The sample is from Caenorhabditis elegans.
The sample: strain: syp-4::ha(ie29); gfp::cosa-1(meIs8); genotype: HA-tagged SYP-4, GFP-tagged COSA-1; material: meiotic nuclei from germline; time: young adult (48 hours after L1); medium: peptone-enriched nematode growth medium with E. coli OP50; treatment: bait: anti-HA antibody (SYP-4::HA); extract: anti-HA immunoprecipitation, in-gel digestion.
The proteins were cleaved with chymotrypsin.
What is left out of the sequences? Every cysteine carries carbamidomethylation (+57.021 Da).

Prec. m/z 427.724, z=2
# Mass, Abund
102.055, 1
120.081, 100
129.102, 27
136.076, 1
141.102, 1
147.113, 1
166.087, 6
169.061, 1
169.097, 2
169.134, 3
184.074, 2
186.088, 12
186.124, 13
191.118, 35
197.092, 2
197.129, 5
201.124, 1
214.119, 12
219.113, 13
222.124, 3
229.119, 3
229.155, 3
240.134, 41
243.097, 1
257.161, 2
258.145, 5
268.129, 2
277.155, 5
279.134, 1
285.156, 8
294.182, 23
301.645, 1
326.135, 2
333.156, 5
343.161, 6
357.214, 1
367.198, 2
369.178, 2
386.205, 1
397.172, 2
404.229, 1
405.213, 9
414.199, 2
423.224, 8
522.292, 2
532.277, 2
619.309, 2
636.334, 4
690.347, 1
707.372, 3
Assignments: y1+ +F (166.087), y2+ +K (294.182), y3+ +E (423.224), y4+ +V (522.292), y5+ +N (636.334), y6+ +A (707.372), b2+ +FA (219.113), b3+ +N (333.156), y2-NH3+ (277.155), y3-H2O+ (405.213), y5-NH3+ (619.309), y6-NH3+ (690.347), a2+ (191.118), int. AN (186.088), int. NV-CO (186.124), int. VE-CO (201.124), int. NV (214.119), int. VE (229.119), int. EK-H2O (240.134), int. EK (258.145), int. ANV (285.156), int. NVE (343.161), int. VEK (357.214), int. ANVE (414.199), imm E (102.055), imm F (120.081)
Interpretation: FANVEKF
Confidence in the match: 0.99
Modifications: none
Chemical formula: C41H59N9O11
Calculated monoisotopic mass: 853.4334 Da
Share of listed intensity explained: 82%
Neutral mass: 853.433 Da